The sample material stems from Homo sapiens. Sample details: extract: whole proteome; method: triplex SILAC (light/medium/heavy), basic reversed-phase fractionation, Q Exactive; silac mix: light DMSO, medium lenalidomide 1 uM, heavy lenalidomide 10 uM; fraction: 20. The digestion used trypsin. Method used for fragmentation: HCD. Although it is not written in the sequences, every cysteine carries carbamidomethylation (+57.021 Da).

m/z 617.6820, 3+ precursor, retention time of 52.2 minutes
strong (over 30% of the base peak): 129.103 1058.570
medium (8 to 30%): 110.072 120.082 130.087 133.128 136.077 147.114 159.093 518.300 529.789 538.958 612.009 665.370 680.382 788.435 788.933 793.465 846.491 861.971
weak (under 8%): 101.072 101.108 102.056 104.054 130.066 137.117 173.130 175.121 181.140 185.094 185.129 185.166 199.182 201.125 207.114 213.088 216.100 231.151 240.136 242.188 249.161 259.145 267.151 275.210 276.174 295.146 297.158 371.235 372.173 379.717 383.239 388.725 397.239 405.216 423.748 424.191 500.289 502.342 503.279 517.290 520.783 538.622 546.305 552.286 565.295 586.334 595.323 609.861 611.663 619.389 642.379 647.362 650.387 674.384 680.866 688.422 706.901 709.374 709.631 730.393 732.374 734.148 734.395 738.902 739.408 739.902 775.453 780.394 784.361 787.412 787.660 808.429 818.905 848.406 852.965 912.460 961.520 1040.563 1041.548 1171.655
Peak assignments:
* 147.114 = y1
* 275.210 = y2
* 502.342 = y4
* 688.422 = y5
* 846.491 = y7
* 423.748 = y7 2+
* 961.520 = y8
* 1058.570 = y9
* 529.789 = y9 2+
* 1171.655 = y10
* 586.334 = y10 2+
* 650.387 = y11 2+
* 788.435 = y13 2+
* 861.971 = y14 2+
* 276.174 = b2
* 552.286 = b4
* 680.382 = b5
* 793.465 = b6
* 397.239 = b6 2+
* 503.279 = b8 2+
* 732.374 = b12 2+
* 852.965 = b14 2+
* 129.103 = y1-H2O
* 130.087 = y1-NH3
* 1040.563 = y9-H2O
* 1041.548 = y9-NH3
* 520.783 = y9-H2O 2+
* 259.145 = b2-NH3
* 775.453 = b6-H2O
* 388.725 = b6-NH3 2+
* 101.108 = a1
* 612.009 = precursor-NH3 3+
* 185.094 = internal PD-CO
* 213.088 = internal PD
* 242.188 = internal KL
* 267.151 = internal FF-CO
* 295.146 = internal FF
* 405.216 = internal FEK
* 424.191 = internal FFE
* 518.300 = internal FEKL
* 102.056 = Imm-E
* 120.082 = Imm-F
* 159.093 = Imm-W
* 788.933 = y13 2+ isotope
Assignment: KFFEKLPDGTWNLKK
Certainty: 0.99
Precursor mass error: +8.2 ppm; Explained intensity: 61%; Cleavages seen: 12 of 14; Protein match: Dual specificity tyrosine-phosphorylation-regulated kinase 1A (DYRK1A, Q13627); Position in protein: 393-407; Taxon: Homo sapiens; Order not shown by the fragments: F3-E4, G9-T10